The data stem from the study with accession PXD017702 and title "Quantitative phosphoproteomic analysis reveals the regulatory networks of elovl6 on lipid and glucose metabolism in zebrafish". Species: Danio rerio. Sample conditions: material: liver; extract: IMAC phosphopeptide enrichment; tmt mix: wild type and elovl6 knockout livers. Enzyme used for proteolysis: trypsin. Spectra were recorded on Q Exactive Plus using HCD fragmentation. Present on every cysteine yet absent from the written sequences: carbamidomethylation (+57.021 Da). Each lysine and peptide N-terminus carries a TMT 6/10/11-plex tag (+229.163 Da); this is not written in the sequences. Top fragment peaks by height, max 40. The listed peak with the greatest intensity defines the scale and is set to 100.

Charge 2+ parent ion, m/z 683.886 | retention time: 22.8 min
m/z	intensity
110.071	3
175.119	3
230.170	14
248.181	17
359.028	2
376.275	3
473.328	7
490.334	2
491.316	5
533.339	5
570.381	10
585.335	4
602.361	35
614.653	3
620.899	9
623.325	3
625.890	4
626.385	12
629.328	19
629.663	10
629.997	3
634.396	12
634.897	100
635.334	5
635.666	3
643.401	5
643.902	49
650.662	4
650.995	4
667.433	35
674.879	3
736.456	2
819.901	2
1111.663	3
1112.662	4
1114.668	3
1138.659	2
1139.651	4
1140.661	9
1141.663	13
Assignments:
mz,ion
230.170,intact tag
376.275,y_1
473.328,y_2
533.339,b_2
570.381,y_3
602.361,b_3-H3PO4
634.897,precursor-H3PO4++
667.433,y_4
674.879,precursor-H2O++
736.456,y_5-H3PO4
Hits:
* FRS[Phospho]PPPK [confident]
Formula: C55[13C]8H102N13[15N]2O16P
Theoretical neutral mass: 1365.7576 Da
Explained intensity: 49%
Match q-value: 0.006
Protein match: choline-phosphate cytidylyltransferase (pcyt1bb, A0A0R4IKK6)
Organism: Danio rerio